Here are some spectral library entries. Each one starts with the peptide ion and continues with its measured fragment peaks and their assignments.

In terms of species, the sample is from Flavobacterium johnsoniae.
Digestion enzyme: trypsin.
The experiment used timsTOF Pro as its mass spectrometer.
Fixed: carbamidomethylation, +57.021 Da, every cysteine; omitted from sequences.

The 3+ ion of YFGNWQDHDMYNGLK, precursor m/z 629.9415
[283.135, 8.2]  [283.145, 11.7] [a2]  [311.135, 1.4] [b2]  [402.170, 2.4]
[414.148, 3.7]  [415.241, 1.5]  [430.174, 3.8]  [478.172, 1.8]
[481.175, 3.0]  [489.229, 2.0] [y8 2+]  [505.217, 2.9] [int(FGNW)]  [524.717, 3.4] [b8 2+]
[529.221, 3.8]  [557.799, 3.3]  [560.454, 1.8]  [562.281, 4.6]
[575.927, 12.2]  [580.228, 1.8]  [593.744, 2.8]  [601.235, 5.0]
[606.287, 1.9]  [611.273, 4.4]  [615.599, 3.7]  [619.585, 4.6]
[634.259, 3.1]  [651.260, 2.3] [b5-NH3]  [660.254, 3.2]  [695.798, 4.4]
[702.296, 3.1]  [709.309, 2.8]  [718.265, 2.4]  [721.762, 2.9]
[725.361, 2.8] [y6]  [753.325, 2.3]  [753.821, 2.5]  [756.736, 1.4]
[761.828, 1.8]  [766.819, 2.5]  [770.300, 3.7]  [780.827, 4.8] [y13-NH3 2+]
[781.318, 3.8]  [789.759, 3.3]  [789.849, 38.9]  [790.209, 4.0]
[792.128, 1.4]  [794.970, 2.1]  [796.332, 3.7] [b6]  [811.413, 2.1]
[840.386, 2.3] [y7]  [848.868, 3.3]  [854.358, 2.5] [y14-NH3 2+]  [861.993, 4.9]
[879.356, 3.8]  [904.405, 2.1]  [915.285, 3.0]  [977.445, 1.6] [y8]
[1074.446, 1.5] [y9-H2O]  [1093.480, 3.3]  [1406.610, 9.3] [y11]  [1465.594, 2.6]
[1577.678, 100.0] [y13]  [1724.738, 39.1] [y14]  [1870.791, 14.2]  [1887.817, 12.8]
Match probability: 99%

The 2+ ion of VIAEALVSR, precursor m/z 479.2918
[245.133, 2.6]  [286.138, 2.8]  [310.139, 5.3]  [315.668, 4.2]
[316.132, 2.6]  [317.136, 2.6]  [326.175, 3.0]  [339.133, 3.8]
[344.182, 3.3]  [344.212, 3.7]  [345.676, 4.4]  [358.212, 3.0]
[383.225, 4.5]  [392.681, 3.5]  [396.944, 2.8]  [397.197, 5.1]
[397.210, 3.5]  [400.172, 2.1]  [411.259, 3.7]  [416.262, 6.1]
[419.190, 2.3]  [425.245, 2.0]  [425.836, 2.3]  [436.185, 2.2]
[443.225, 4.6]  [443.798, 2.6]  [456.298, 2.6] [y4-H2O]  [474.305, 3.2] [y4]
[484.278, 2.1] [b5]  [491.227, 3.1]  [503.294, 17.7]  [505.288, 3.8]
[515.324, 7.0]  [519.290, 15.7]  [544.288, 2.8]  [545.336, 30.6] [y5]
[598.348, 3.9]  [607.318, 9.2]  [614.392, 7.8]  [632.382, 3.1]
[634.327, 4.4]  [639.350, 4.0]  [663.354, 2.6]  [670.375, 3.2]
[674.381, 27.9] [y6]  [697.336, 2.6]  [703.396, 3.3]  [711.393, 3.4]
[715.356, 2.2]  [716.411, 2.6]  [730.435, 4.3]  [731.390, 43.0]
[741.425, 7.5]  [742.374, 2.5]  [743.388, 2.7]  [744.400, 4.6]
[745.421, 100.0] [y7]  [747.430, 29.3]  [751.436, 2.7]  [764.444, 2.2]
[793.372, 2.3]  [844.457, 11.4]  [846.401, 2.5]  [858.505, 6.9] [y8]
Match probability: 99%